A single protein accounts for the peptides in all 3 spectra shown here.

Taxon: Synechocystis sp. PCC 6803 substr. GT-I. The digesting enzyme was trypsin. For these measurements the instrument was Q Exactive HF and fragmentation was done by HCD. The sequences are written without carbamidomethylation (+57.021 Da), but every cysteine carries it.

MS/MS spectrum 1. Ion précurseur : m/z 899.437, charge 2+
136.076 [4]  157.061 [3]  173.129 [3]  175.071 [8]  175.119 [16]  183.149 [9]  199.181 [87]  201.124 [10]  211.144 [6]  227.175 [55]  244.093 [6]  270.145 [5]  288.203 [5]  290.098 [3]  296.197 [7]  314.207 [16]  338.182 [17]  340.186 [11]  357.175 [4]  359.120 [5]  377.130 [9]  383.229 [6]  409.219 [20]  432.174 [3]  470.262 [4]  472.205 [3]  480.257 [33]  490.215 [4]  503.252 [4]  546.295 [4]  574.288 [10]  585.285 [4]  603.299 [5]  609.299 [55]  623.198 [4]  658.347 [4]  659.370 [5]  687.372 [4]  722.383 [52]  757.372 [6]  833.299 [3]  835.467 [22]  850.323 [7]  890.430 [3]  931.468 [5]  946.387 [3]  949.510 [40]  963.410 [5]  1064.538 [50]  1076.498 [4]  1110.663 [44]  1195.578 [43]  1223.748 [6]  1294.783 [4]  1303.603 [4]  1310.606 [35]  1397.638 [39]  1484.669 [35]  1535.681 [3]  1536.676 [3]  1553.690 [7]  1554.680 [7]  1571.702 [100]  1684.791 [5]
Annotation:
mz,ion
1571.702,y14
199.181,a2
227.175,b2
609.299,y5
722.383,y6
1064.538,y9
1195.578,y10
949.510,y8
1397.638,y12
1484.669,y13
1310.606,y11
480.257,y4
835.467,y7
409.219,y3
338.182,y2
314.207,b3
175.119,y1
201.124,LS internal
377.130,SSSD internal
175.071,SS internal
296.197,b3-H2O
1554.680,y14-NH3
1553.690,y14-H2O
383.229,b4-H2O
963.410,b9
1684.791,y15
603.299,b6
1076.498,b10
136.076,imm Y
470.262,b5-H2O
585.285,b6-H2O
157.061,SS-H2O internal
290.098,SSD internal
890.430,parent-H2O++
946.387,b9-NH3
173.129,LS-CO internal
Peptide candidates: {"ILSSSDMDNLIEAAYR": 0.99}

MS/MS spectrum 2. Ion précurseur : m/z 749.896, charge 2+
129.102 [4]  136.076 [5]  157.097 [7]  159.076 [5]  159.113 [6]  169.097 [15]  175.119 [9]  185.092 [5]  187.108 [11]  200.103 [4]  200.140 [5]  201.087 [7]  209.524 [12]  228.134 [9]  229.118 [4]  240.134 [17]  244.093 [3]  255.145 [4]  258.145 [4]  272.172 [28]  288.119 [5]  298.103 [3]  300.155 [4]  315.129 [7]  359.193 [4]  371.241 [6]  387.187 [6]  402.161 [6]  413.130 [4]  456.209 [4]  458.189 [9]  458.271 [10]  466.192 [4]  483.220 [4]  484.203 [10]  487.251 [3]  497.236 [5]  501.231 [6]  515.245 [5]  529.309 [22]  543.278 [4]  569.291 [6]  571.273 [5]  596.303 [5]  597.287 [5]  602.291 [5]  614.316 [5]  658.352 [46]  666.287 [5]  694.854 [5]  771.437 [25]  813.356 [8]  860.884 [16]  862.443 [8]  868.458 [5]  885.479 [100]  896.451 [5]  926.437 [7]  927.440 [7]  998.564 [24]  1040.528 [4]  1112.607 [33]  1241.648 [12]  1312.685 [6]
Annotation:
mz,ion
885.479,y8
658.352,y6
1112.607,y10
272.172,y2
771.437,y7
998.564,y9
529.309,y5
240.134,b3-H2O
169.097,b2-H2O
1241.648,y11
187.108,b2
484.203,b5-NH3
458.271,y4
175.119,y1
228.134,NI internal
315.129,AQ[Deamidated]N internal
201.087,AQ[Deamidated] internal
371.241,y3
387.187,b4
1312.685,y12
159.113,a2
501.231,b5
402.161,SAQ[Deamidated]N internal
868.458,y8-NH3
596.303,b6-H2O
159.076,SA internal
614.316,b6
200.140,NI-CO internal
597.287,b6-NH3
288.119,SAQ[Deamidated] internal
258.145,b3
255.145,y2-NH3
483.220,b5-H2O
359.193,a4
244.093,Q[Deamidated]N internal
Peptide candidates: {"VSAQ[Deamidated]NINIEASVPR": 0.99}

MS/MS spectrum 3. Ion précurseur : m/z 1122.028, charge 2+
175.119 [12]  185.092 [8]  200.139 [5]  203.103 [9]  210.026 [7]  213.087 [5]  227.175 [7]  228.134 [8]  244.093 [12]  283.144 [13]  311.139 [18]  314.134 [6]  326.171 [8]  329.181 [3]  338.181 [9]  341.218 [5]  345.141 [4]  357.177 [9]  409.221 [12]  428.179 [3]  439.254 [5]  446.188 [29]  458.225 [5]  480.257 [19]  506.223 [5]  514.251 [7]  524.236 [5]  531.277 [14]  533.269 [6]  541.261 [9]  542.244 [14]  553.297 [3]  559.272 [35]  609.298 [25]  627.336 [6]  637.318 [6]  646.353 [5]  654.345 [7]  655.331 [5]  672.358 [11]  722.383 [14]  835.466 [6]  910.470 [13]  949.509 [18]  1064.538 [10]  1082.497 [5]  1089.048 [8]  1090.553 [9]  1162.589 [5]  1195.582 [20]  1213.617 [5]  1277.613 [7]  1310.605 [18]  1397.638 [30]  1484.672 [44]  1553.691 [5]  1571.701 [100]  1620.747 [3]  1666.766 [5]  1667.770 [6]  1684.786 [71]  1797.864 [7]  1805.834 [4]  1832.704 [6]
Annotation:
mz,ion
1571.701,y14
1684.786,y15
1484.672,y13
559.272,b5
1397.638,y12
446.188,b4
609.298,y5
1195.582,y10
480.257,y4
949.509,y8
1310.605,y11
542.244,b5-NH3
722.383,y6
531.277,a5
175.119,y1
409.221,y3
244.093,EN internal
672.358,b6
1064.538,y9
203.103,b2
541.261,b5-H2O
357.177,ENI internal
338.181,y2
185.092,b2-H2O
228.134,NI internal
227.175,IL internal
1797.864,y16
654.345,b6-H2O
835.466,y7
1667.770,y15-NH3
314.134,b3-H2O
1553.691,y14-H2O
1666.766,y15-H2O
341.218,NIL internal
458.225,TENI internal
200.139,NI-CO internal
655.331,b6-NH3
345.141,TEN internal
428.179,b4-H2O
Peptide candidates: {"TTENILSSSDMDNLIEAAYR": 0.99}

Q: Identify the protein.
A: Phycobilisome rod-core linker polypeptide CpcG (cpcG, P73093).

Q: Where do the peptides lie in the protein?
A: TTENILSSSDMDNLIEAAYR (32-51), ILSSSDMDNLIEAAYR (36-51), VSAQNINIEASVPR (235-248).

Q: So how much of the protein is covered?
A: 34 of 249 residues (14%).